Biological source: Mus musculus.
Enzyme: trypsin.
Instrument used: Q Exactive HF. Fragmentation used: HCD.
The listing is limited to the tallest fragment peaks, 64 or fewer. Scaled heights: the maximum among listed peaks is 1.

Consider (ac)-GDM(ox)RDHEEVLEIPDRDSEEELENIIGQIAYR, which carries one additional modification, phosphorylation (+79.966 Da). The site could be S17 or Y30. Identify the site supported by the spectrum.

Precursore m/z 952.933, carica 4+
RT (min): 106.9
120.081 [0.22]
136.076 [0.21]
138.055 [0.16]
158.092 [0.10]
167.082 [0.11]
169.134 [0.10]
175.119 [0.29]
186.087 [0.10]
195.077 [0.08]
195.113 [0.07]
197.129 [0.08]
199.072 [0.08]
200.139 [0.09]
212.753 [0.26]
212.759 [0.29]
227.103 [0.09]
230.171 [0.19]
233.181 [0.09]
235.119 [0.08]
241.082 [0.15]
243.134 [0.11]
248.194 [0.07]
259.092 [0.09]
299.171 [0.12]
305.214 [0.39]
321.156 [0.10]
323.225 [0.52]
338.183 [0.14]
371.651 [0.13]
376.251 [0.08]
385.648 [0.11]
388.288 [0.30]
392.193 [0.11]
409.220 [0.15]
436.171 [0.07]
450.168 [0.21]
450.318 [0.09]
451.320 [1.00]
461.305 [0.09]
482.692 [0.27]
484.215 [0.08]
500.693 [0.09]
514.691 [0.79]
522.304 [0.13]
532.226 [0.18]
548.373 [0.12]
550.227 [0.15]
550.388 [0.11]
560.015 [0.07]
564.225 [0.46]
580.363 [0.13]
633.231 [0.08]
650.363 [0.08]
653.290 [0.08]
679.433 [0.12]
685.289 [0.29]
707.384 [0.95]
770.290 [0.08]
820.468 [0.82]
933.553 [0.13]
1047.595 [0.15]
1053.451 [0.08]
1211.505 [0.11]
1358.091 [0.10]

It is on S17, making the peptide (ac)-GDM(ox)RDHEEVLEIPDRDS(ph)EEELENIIGQIAYR. Ion(s) y3 at 409.220, y6 at 707.384 and y7 at 820.468: match for S17, no match for Y30.

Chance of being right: 0.99
Fragment matches: 175.12 is y1 | 338.18 is y2 | 409.22 is y3 | 522.30 is y4 | 650.36 is y5 | 707.38 is y6 | 820.47 is y7 | 933.55 is y8 | 1047.60 is y9 | 633.23 is b5 | 770.29 is b6 | 385.65 is b6(2+) | 450.17 is b7(2+) | 514.69 is b8(2+) | 564.23 is b9(2+) | 685.29 is b11(2+) | 158.09 is y1-NH3 | 321.16 is y2-NH3 | 392.19 is y3-NH3 | 1211.51 is b20-H3PO4(2+) | 186.09 is int(GQ) | 241.08 is int(EE-H2O) | 243.13 is int(LE) | 259.09 is int(EE) | 299.17 is int(IGQ) | 484.22 is int(PDRD) | 136.08 is immonium Y